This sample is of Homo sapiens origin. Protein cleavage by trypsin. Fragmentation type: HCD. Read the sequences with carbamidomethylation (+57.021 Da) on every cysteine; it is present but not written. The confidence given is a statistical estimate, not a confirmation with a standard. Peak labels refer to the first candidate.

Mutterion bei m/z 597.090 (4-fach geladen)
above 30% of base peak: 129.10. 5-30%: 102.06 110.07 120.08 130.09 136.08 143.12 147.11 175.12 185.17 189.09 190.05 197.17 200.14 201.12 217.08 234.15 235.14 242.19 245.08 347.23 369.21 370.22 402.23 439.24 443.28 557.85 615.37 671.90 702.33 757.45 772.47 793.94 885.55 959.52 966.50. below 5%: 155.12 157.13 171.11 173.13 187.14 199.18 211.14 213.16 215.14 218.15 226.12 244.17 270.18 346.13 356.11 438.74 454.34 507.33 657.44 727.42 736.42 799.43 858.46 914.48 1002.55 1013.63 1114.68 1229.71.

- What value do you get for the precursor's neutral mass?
  Result 2384.331 Da; calc: (m/z − 1.00728) × 4.

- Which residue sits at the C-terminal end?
  K, that is, lysine.

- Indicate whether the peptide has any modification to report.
  No, none to report.

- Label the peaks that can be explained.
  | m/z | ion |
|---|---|
| 147.11 | y1 |
| 218.15 | y2 |
| 402.23 | y4 |
| 772.47 | y7 |
| 885.55 | y8 |
| 443.28 | y8++ |
| 1013.63 | y9 |
| 507.33 | y9++ |
| 1114.68 | y10 |
| 557.85 | y10++ |
| 1229.71 | y11 |
| 615.37 | y11++ |
| 671.90 | y12++ |
| 736.42 | y13++ |
| 793.94 | y14++ |
| 858.46 | y15++ |
| 966.50 | y17++ |
| 213.16 | b2 |
| 454.34 | b4 |
| 914.48 | b8 |
| 129.10 | y1-H2O |
| 130.09 | y1-NH3 |
| 200.14 | y2-H2O |
| 201.12 | y2-NH3 |
| 727.42 | y13-H2O++ |
| 185.17 | a2 |
| 346.13 | int(SEE) |
| 369.21 | int(IPSA) |
| 102.06 | E immonium |

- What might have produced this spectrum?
  VLKISEEDELDTKLTRIPSAK [90%]

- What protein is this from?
  Astrocytic phosphoprotein PEA-15 (PEA15, Q15121), residues 86 to 106.

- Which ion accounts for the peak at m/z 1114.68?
  The peak at m/z 1114.68 comes from y10, that is, the last 10 residues (TKLTRIPSAK), charge 1+.

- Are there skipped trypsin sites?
  Missed cleavage count: 3; located after K3, K13 and R16.

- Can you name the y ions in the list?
  y1, y2, y4, y7, y8, y9, y10, y11, y12, y13, y14, y15 and y17.